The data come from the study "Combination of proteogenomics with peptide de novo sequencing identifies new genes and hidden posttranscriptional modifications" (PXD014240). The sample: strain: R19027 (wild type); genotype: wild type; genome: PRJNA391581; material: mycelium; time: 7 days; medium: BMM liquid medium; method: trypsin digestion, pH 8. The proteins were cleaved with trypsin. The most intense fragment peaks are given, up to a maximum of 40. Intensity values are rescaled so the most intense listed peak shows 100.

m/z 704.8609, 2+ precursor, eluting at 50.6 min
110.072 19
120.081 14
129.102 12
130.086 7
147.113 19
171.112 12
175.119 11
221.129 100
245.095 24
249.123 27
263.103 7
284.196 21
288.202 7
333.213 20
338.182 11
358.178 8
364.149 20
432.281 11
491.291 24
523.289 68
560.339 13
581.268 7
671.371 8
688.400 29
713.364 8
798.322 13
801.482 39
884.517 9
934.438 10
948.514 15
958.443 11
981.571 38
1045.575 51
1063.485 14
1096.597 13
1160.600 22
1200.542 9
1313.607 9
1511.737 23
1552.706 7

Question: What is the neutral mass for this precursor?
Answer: That works out to 1407.707 Da: (m/z − 1.00728) × 2.

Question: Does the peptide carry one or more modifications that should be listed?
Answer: Yes. Present: oxidation on M5.

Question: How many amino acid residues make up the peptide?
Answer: Peptide length = 12 residues.

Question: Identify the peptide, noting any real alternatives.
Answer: TFDPM(+15.99)IQQVSVK - 99%

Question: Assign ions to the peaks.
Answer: 147.113 [y1], 333.213 [y3], 432.281 [y4], 560.339 [y5], 688.400 [y6], 801.482 [y7], 948.514 [y8], 1045.575 [y9], 523.289 [y9²⁺], 1160.600 [y10], 249.123 [b2], 364.149 [b3], 129.102 [y1-H2O], 130.086 [y1-NH3], 671.371 [y6-NH3], 884.517 [y8-CH4SO], 981.571 [y9-CH4SO], 491.291 [y9-CH4SO²⁺], 1096.597 [y10-CH4SO], 221.129 [a2], 245.095 [internal PM(+15.99)], 263.103 [internal FD], 358.178 [internal PM(+15.99)I], 713.364 [internal PM(+15.99)IQQV], 120.081 [F immonium]

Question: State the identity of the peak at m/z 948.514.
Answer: At m/z 948.514: y8, corresponding to the last 8 residues (MIQQVSVK), charge 1+.

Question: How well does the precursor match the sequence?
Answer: With a calculated m/z of 704.8607, the error comes to +0.3 ppm.

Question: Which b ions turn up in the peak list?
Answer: b2 and b3.

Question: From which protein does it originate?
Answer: Glutathione reductase (SMACR_04094, A0A8S8ZM05), residues 250 to 261.